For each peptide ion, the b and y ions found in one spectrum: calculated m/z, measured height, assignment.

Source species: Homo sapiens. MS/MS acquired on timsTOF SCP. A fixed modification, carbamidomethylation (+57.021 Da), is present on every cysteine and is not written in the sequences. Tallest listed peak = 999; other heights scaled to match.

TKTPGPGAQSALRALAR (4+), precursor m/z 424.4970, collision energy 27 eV
m=230.15;h=472 b2
m=331.20;h=372 b3
m=350.23;h=200 y6^2
m=359.24;h=164 y3
m=385.75;h=999 y7^2
m=428.25;h=318 b4
m=429.27;h=281 y8^2
m=430.28;h=518 y4
m=485.27;h=381 b5
m=493.30;h=799 y9^2
m=528.82;h=336 y10^2
m=557.33;h=509 y11^2
m=634.37;h=590 y13^2
m=682.89;h=645 y14^2
m=770.50;h=654 y7
m=838.44;h=454 b9

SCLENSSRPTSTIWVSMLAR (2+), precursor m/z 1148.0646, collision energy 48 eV
m=248.07;h=605 b2
m=490.20;h=352 b4
m=577.31;h=380 y5
m=676.38;h=535 y6
m=691.27;h=577 b6
m=934.40;h=999 b8
m=1163.62;h=647 y10

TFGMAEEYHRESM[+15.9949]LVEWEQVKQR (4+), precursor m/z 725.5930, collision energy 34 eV
m=249.12;h=858 b2
m=303.18;h=596 y2
m=306.14;h=726 b3
m=431.27;h=999 y3
m=487.26;h=767 y7^2
m=508.22;h=626 b5
m=530.34;h=605 y4
m=551.79;h=787 y8^2
m=611.77;h=908 b10^2
m=657.86;h=222 y10^2
m=658.40;h=494 y5
m=676.29;h=565 b11^2
m=766.31;h=353 b7
m=787.44;h=646 y6
m=793.32;h=414 b13^2
m=839.42;h=363 y13^2
m=849.87;h=807 b14^2
m=973.52;h=484 y7
m=1102.56;h=908 y8
m=1201.63;h=414 y9

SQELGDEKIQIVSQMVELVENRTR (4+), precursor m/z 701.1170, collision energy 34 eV
m=216.10;h=260 b2
m=276.17;h=124 y2
m=345.14;h=999 b3
m=515.25;h=349 b5
m=546.31;h=71 y4
m=558.31;h=538 y9^2
m=621.32;h=567 b11^2
m=630.27;h=272 b6
m=675.35;h=118 y5
m=731.38;h=160 y12^2
m=774.42;h=296 y6
m=778.40;h=438 b14^2
m=780.91;h=390 y13^2
m=837.45;h=272 y14^2
m=887.41;h=171 b8
m=901.48;h=296 y15^2
m=958.03;h=284 y16^2
m=1016.55;h=59 y8

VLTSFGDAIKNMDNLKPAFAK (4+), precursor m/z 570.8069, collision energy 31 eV
m=331.21;h=365 y6^2
m=365.22;h=999 y3
m=436.26;h=285 y4
m=444.77;h=674 y8^2
m=533.31;h=484 y5
m=624.82;h=428 y11^2
m=661.40;h=190 y6
m=688.87;h=491 y12^2
m=745.41;h=389 y13^2
m=774.49;h=396 y7
m=940.49;h=254 y17^2
m=1003.56;h=349 y9
m=1134.60;h=317 y10
m=1248.64;h=151 y11

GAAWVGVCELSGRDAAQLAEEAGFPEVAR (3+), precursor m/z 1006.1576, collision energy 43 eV
m=246.16;h=956 y2
m=386.18;h=795 b4
m=485.25;h=859 b5
m=542.27;h=505 b6
m=571.32;h=462 y5
m=641.34;h=483 b7
m=644.83;h=870 y12^2
m=718.39;h=655 y6
m=765.36;h=548 b15^2
m=775.41;h=569 y7
m=800.88;h=440 b16^2
m=837.41;h=526 y16^2
m=846.45;h=483 y8
m=864.91;h=344 b17^2
m=921.45;h=806 b18^2
m=943.97;h=634 y18^2
m=975.49;h=365 y9
m=987.49;h=677 y19^2
m=1086.01;h=258 b21^2
m=1104.53;h=269 y10
m=1121.53;h=118 b22^2
m=1188.57;h=322 y22^2
m=1266.61;h=999 y24^2
m=1288.65;h=548 y12

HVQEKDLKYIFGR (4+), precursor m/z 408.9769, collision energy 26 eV
m=232.14;h=353 y2
m=237.13;h=164 b2
m=365.19;h=328 b3
m=369.18;h=656 b6^2
m=379.21;h=999 y3
m=425.72;h=400 b7^2
m=489.77;h=312 b8^2
m=492.29;h=205 y4
m=494.24;h=323 b4
m=622.33;h=307 b5
m=655.36;h=271 y5
m=701.38;h=215 b11^2
m=737.36;h=143 b6
m=783.45;h=143 y6
m=850.44;h=138 b7
m=896.54;h=292 y7

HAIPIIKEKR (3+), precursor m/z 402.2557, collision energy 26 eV
m=209.10;h=306 b2
m=303.21;h=321 y2
m=322.19;h=496 b3
m=419.24;h=299 b4
m=432.26;h=438 y3
m=442.29;h=766 y7^2
m=532.32;h=474 b5
m=560.35;h=999 y4
m=673.44;h=430 y5
m=773.50;h=394 b7
m=786.52;h=343 y6
m=883.57;h=73 y7

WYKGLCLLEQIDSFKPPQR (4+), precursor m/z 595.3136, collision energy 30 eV
m=313.19;h=999 y5^2
m=400.23;h=611 y3
m=404.69;h=932 b6^2
m=461.24;h=366 b7^2
m=487.76;h=566 y8^2
m=497.28;h=488 y4
m=608.33;h=222 y10^2
m=625.38;h=577 y5
m=646.33;h=511 b10^2
m=648.35;h=500 b5
m=672.85;h=821 y11^2
m=729.39;h=744 y12^2
m=772.45;h=688 y6
m=785.93;h=599 y13^2
m=808.38;h=533 b6
m=859.48;h=300 y7
m=921.47;h=411 b7
m=941.48;h=555 b15^2
m=1087.59;h=411 y9

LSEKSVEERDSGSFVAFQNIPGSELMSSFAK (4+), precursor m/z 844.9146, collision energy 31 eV
m=330.17;h=414 b3
m=452.25;h=414 y4
m=539.28;h=180 y5
m=577.28;h=612 y11^2
m=633.82;h=675 y12^2
m=644.36;h=351 b6
m=702.83;h=468 b13^2
m=776.37;h=225 b14^2
m=783.41;h=450 y7
m=825.90;h=522 b15^2
m=861.42;h=450 b16^2
m=863.93;h=207 y16^2
m=934.95;h=216 b17^2
m=998.98;h=270 b18^2
m=999.48;h=738 y9
m=1056.01;h=567 b19^2
m=1056.50;h=387 y10
m=1112.55;h=999 b20^2
m=1153.56;h=216 y11

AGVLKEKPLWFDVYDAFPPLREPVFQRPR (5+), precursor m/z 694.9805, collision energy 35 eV
m=228.13;h=490 b3
m=272.17;h=509 y2
m=341.22;h=556 b4
m=412.26;h=575 b8^2
m=450.26;h=877 y7^2
m=468.80;h=631 b9^2
m=556.33;h=122 y4
m=561.84;h=707 b10^2
m=598.36;h=434 b6
m=635.37;h=462 b11^2
m=692.88;h=377 b12^2
m=697.90;h=613 y11^2
m=703.40;h=471 y5
m=726.45;h=462 b7
m=742.42;h=839 b13^2
m=746.43;h=217 y12^2
m=823.95;h=999 b14^2
m=855.48;h=641 y14^2
m=899.52;h=320 y7
m=913.00;h=669 y15^2
m=916.98;h=264 b16^2
m=936.59;h=320 b9
m=994.53;h=707 y16^2

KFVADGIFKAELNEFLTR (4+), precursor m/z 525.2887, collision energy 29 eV
m=276.17;h=909 y2
m=276.17;h=719 b2
m=375.24;h=561 b3
m=389.25;h=999 y3
m=446.28;h=752 b4
m=536.32;h=920 y4
m=561.30;h=573 b5
m=603.83;h=864 b11^2
m=618.32;h=337 b6
m=665.36;h=270 y5
m=731.41;h=505 b7
m=779.40;h=427 y6
m=878.48;h=404 b8
m=1006.57;h=561 b9

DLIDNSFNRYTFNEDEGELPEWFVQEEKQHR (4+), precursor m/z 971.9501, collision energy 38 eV
m=229.12;h=385 b2
m=284.67;h=568 y4^2
m=342.20;h=307 b3
m=457.23;h=372 b4
m=477.74;h=496 y7^2
m=538.26;h=999 b9^2
m=568.33;h=150 y4
m=571.27;h=392 b5
m=619.79;h=300 b10^2
m=658.30;h=359 b6
m=670.32;h=431 b11^2
m=697.37;h=281 y5
m=806.90;h=300 y12^2
m=826.42;h=124 y6
m=863.44;h=522 y13^2
m=865.39;h=333 b14^2
m=956.47;h=405 y15^2
m=1020.99;h=372 y16^2
m=1078.51;h=268 y17^2
m=1238.58;h=183 b10

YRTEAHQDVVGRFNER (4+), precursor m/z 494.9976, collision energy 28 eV
m=304.16;h=212 y2
m=320.17;h=147 b2
m=379.68;h=597 b6^2
m=389.70;h=391 y6^2
m=418.20;h=396 y3
m=439.24;h=467 y7^2
m=443.71;h=999 b7^2
m=488.77;h=353 y8^2
m=501.23;h=489 b8^2
m=546.28;h=304 y9^2
m=550.26;h=217 b4
m=565.27;h=472 y4
m=610.31;h=233 y10^2
m=621.30;h=429 b5
m=714.36;h=304 y12^2
m=758.36;h=299 b6